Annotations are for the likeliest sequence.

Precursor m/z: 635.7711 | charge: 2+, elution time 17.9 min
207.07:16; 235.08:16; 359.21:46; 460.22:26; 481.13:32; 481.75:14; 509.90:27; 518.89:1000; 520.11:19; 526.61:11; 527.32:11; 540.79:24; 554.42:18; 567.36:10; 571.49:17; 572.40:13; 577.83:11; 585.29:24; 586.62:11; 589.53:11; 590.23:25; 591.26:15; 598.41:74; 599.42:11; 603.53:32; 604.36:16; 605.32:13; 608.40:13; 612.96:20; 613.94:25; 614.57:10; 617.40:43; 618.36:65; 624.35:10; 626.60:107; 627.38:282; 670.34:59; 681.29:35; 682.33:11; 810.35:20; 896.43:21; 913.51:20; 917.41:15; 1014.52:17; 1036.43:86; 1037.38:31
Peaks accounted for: 681.29 = y6, 810.35 = y7, 1036.43 = y9, 518.89 = y9²⁺, 590.23 = b5, 917.41 = b8, 540.79 = b9²⁺, 598.41 = b10²⁺, 509.90 = y9-H2O²⁺, 626.60 = prec-H2O²⁺, 682.33 = y6 M+1, 1037.38 = y9 M+1
Peptide: YAPEEGNRYDG (prob. 0.99)
PTMs: none | Calculated mass: 1269.5262 Da | Error: +1.1 ppm | Matched intensity: 60% | Stretches of unproven order: Y1-A2, P3-E4, G6-R8

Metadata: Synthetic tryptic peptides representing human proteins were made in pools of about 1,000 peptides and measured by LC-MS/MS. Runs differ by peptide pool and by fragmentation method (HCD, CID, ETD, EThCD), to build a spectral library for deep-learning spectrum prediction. Instrument and fragmentation method: Orbitrap Fusion ETD, CID. Fragments were measured at unit resolution, so match them within 0.5 m/z. Sample: chemically synthesised peptides.